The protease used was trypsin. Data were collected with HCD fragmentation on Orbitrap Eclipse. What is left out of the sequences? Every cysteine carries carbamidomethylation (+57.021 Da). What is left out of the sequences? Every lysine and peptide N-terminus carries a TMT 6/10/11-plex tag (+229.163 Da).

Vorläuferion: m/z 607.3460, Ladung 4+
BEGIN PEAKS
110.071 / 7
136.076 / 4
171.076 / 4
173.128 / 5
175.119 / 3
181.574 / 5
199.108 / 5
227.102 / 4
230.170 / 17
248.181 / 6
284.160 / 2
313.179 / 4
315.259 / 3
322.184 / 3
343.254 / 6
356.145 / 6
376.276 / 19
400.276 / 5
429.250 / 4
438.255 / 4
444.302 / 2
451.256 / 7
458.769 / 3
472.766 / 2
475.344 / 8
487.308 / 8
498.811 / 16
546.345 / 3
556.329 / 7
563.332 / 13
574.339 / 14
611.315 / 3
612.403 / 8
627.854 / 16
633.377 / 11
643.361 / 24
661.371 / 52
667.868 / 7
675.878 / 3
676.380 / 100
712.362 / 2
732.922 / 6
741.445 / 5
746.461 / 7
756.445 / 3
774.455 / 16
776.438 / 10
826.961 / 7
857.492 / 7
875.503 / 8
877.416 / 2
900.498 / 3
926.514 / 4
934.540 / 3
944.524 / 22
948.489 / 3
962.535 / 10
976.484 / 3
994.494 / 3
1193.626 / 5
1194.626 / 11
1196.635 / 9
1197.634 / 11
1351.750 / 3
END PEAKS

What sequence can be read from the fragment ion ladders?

The precursor ion at m/z 607.3460 carries charge 4+, so its neutral mass is 2425.355 Da.

Beginning at water plus a proton (19.018), read the y ions from the C-terminus:
y1 376.276: +357.258 = K(+229.16)
y2 475.344: +99.068 = V
y3 612.403: +137.059 = H
y4 741.445: +129.042 = E
y? 1351.750: +610.305 = a gap (residues unknown)
The whole peptide (MH+) lies 1074.61 above the last y ion, matching a gap (residues unknown)

The b series goes from the N-terminus, and its starting value is a proton (1.007):
b1 343.254: +342.247 = L/I with the terminal +229.16
b2 400.276: +57.022 = G
b3 487.308: +87.032 = S
b4 574.339: +87.031 = S
b5 661.371: +87.032 = S
b6 774.455: +113.084 = L/I
b7 875.503: +101.048 = T
b8 962.535: +87.032 = S

b 962.535 plus y 1351.750 differs from the neutral mass plus two protons by 113.08 = L/I

Combined: LGSSSLTSL[gap 610.305]EHVK. These steps give only the mass of each gap. Leu and Ile weigh the same, so both are written L.

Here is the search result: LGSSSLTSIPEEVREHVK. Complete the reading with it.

610.305 = PEEVR (calculated 610.307)
Calculated mass 2425.358 Da; observed 2425.355 Da.

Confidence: almost certain
Explained peaks: 676.380 y9++; 661.371 b5; 643.361 b5-H2O; 944.524 b8-H2O; 376.276 y1; 230.170 intact tag; 774.455 b6; 498.811 y6++; 627.854 y8++; 574.339 b4; 563.332 y7++; 633.377 a5; 962.535 b8; 776.438 y11++; 875.503 b7; 487.308 b3; 475.344 y2; 612.403 y3; 857.492 b7-H2O; 556.329 b4-H2O; 667.868 y9-NH3++; 826.961 y12++; 110.071 Imm-H; 451.256 y9+++; 746.461 a6; 356.145 int(PEE); 732.922 y10++; 343.254 b1; 741.445 y4; 400.276 b2; 199.108 int(PE-CO); 227.102 int(PE); 546.345 a4; 756.445 b6-H2O; 934.540 a8; 1351.750 y9; 611.315 int(PEEVR); 315.259 a1